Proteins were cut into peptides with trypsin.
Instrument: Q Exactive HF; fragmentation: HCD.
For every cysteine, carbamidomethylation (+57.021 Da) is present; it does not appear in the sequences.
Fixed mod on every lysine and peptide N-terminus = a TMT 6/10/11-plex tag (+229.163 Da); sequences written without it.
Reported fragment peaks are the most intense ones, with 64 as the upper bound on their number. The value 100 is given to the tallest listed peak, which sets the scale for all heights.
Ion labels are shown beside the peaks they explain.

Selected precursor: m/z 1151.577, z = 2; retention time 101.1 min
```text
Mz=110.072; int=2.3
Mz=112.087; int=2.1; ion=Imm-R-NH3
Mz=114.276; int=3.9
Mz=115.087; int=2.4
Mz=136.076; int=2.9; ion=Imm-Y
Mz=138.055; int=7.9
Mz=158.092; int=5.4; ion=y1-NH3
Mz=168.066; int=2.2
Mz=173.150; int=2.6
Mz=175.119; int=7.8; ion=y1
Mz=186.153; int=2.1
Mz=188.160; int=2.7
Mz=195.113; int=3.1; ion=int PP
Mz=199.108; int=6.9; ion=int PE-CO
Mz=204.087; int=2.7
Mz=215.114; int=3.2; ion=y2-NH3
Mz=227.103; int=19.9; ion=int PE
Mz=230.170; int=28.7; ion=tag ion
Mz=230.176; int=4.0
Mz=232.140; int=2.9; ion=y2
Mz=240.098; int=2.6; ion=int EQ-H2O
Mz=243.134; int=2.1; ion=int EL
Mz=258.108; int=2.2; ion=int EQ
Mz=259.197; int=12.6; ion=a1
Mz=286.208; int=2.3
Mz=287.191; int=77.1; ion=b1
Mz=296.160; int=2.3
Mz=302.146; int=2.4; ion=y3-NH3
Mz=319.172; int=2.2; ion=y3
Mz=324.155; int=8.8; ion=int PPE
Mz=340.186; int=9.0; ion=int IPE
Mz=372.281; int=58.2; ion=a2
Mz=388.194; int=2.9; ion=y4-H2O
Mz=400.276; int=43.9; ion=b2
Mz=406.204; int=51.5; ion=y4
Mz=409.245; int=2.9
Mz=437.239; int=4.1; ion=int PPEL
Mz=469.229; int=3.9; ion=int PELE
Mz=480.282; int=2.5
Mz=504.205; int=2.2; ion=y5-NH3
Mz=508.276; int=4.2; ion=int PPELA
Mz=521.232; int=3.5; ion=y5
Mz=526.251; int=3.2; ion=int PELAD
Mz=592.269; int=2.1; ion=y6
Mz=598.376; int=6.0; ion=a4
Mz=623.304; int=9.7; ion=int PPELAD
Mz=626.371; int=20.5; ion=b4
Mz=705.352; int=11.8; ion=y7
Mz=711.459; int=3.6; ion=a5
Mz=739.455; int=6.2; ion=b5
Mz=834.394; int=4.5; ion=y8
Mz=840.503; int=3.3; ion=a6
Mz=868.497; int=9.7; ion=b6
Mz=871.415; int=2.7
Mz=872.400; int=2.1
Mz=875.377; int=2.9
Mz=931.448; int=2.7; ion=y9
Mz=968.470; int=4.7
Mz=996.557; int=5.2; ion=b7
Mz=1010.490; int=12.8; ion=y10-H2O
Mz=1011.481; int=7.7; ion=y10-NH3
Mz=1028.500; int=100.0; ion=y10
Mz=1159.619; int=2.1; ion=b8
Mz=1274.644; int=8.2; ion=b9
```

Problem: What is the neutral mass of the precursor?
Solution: Take the m/z, subtract 1.00728, multiply what remains by 2, and you get 2301.139 Da.

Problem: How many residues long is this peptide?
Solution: 19 residues long.

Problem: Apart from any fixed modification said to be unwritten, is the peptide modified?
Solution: No modification to report.

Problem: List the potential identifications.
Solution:
1) GIPELEQYDPPELADSSGR | 0.99